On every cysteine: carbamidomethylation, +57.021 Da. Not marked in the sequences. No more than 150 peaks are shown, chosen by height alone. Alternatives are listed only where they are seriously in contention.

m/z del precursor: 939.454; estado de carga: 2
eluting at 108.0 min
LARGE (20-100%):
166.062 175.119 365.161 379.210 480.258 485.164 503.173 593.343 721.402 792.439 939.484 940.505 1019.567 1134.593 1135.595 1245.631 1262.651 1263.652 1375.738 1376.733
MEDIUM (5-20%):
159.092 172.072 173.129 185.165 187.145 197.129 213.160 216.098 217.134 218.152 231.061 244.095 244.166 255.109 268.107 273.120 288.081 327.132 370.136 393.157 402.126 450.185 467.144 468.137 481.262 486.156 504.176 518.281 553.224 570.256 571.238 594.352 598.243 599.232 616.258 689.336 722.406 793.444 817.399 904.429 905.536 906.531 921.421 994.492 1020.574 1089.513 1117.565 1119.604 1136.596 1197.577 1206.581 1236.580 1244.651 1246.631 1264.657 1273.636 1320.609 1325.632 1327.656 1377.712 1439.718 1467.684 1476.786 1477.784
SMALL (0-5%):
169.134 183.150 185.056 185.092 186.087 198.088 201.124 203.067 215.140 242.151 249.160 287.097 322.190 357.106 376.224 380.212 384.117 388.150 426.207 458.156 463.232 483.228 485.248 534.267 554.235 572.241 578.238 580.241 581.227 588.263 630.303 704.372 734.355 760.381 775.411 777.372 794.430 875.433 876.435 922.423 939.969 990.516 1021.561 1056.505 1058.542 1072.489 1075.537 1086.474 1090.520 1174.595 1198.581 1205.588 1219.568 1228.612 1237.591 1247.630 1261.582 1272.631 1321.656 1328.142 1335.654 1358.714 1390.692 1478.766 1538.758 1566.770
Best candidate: DDGNTIQDNLAQLTGFR [0.99]
Calculated monoisotopic mass: 1876.8915 Da | Matched intensity: 57% | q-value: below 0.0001 | Protein: Glutaredoxin-2, mitochondrial (692940, Q2F5R3) | Species: Bombyx mori | Precursor neutral mass: 1876.893 Da | Residues whose order the peaks leave open: N9-L10
Annotated peaks:
| m/z | ion |
|---|---|
| 172.07 | int. GN |
| 175.12 | y1 |
| 187.15 | int. TI-CO |
| 197.13 | int. TI-H2O |
| 198.09 | int. NT-H2O |
| 203.07 | a2 |
| 215.14 | int. TI |
| 216.10 | int. NT |
| 231.06 | b2 |
| 242.15 | int. IQ |
| 244.10 | int. QD |
| 255.11 | int. GNT-H2O |
| 273.12 | int. GNT |
| 287.10 | int. DGN |
| 288.08 | b3 |
| 322.19 | y2 |
| 379.21 | y3 |
| 380.21 | y3 isotope |
| 384.12 | b4-H2O |
| 388.15 | int. DGNT |
| 402.13 | b4 |
| 463.23 | y4-NH3 |
| 480.26 | y4 |
| 481.26 | y4 isotope |
| 485.16 | b5-H2O |
| 503.17 | b5 |
| 504.18 | b5 isotope |
| 588.26 | a6 |
| 593.34 | y5 |
| 594.35 | y5 isotope |
| 598.24 | b6-H2O |
| 599.23 | b6-NH3 |
| 616.26 | b6 |
| 704.37 | y6-NH3 |
| 721.40 | y6 |
| 722.41 | y6 isotope |
| 775.41 | y7-NH3 |
| 792.44 | y7 |
| 793.44 | y7 isotope |
| 1019.57 | y9 |
| 1020.57 | y9 isotope |
| 1086.47 | b10 |
| 1117.57 | y10-NH3 |
| 1134.59 | y10 |
| 1135.60 | y10 isotope |
| 1136.60 | y10 2nd isotope |
| 1244.65 | y11-H2O |
| 1245.63 | y11-NH3 |
| 1246.63 | y11-NH3 isotope |
| 1247.63 | y11-NH3 2nd isotope |
| 1262.65 | y11 |
| 1263.65 | y11 isotope |
| 1264.66 | y11 2nd isotope |
| 1358.71 | y12-NH3 |
| 1375.74 | y12 |
| 1376.73 | y12 isotope |
| 1476.79 | y13 |
| 1477.78 | y13 isotope |
Likely co-fragmented peptide: SGPYGMLFRPDNFVFGQSGAGNNWAK [z=3] - y2 218.15, y6 689.34, y7 760.38, y8 817.40, y9 904.43, y11 1089.51, y12 1236.58, y13 1335.65

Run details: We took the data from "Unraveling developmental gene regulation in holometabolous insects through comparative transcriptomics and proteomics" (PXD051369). Taxonomy: Bombyx mori. The sample: material: whole animal; time: pupa, day 3 post-pupation; stage: pupa. Digestion of the proteins employed trypsin. Acquired on Orbitrap Exploris 480 with HCD.